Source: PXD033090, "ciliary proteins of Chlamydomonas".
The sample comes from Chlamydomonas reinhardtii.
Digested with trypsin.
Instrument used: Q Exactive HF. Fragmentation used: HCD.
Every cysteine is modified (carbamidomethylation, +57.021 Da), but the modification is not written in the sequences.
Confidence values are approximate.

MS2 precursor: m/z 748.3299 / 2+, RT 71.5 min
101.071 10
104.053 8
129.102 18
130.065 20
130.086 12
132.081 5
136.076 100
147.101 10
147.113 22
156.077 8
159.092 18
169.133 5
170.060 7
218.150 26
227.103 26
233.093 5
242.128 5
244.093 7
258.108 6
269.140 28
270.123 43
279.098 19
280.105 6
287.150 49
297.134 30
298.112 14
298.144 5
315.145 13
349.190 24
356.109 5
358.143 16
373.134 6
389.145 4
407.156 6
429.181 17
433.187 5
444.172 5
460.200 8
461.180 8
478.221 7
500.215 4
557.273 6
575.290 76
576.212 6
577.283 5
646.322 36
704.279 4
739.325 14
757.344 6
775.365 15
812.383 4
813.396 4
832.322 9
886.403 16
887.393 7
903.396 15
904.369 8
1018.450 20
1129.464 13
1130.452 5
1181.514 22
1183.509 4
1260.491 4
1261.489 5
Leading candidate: QWYDQEAPEMAK
Estimated confidence: 99%
Modifications: none; Elemental formula: C66H94N16O22S; Calculated mass: 1494.6449 Da; Mass error: +0.2 ppm; Backbone bonds with an ion: 8 of 11; Stretches of unproven order: Q1-W2, D4-Q5, P8-E9
Fragment annotation: {"y1+": 147.113, "y2+": 218.150, "y3+": 349.190, "y5+": 575.290, "y6+": 646.322, "y7+": 775.365, "y9+": 1018.450, "y10+": 1181.514, "b2+": 315.145, "y1-H2O+": 129.102, "y1-NH3+": 130.086, "y5-H2O+": 557.273, "y8-NH3+": 886.403, "b2-H2O+": 297.134, "b3-H2O+": 460.200, "b3-NH3+": 461.180, "b4-NH3+": 576.212, "b6-H2O+": 832.322, "b9-H2O+": 1129.464, "b9-NH3+": 1130.452, "b10-H2O+": 1260.491, "b10-NH3+": 1261.489, "a1+": 101.071, "a2+": 287.150, "parent-H2O++": 739.325, "internal PE": 227.103, "internal DQ": 244.093, "internal QE": 258.108, "internal YD": 279.098, "internal PEM": 358.143, "internal DQE": 373.134, "internal YDQ": 407.156, "internal APEM": 429.181, "internal DQEA": 444.172, "Imm-M": 104.053, "Imm-Y": 136.076, "Imm-W": 159.092}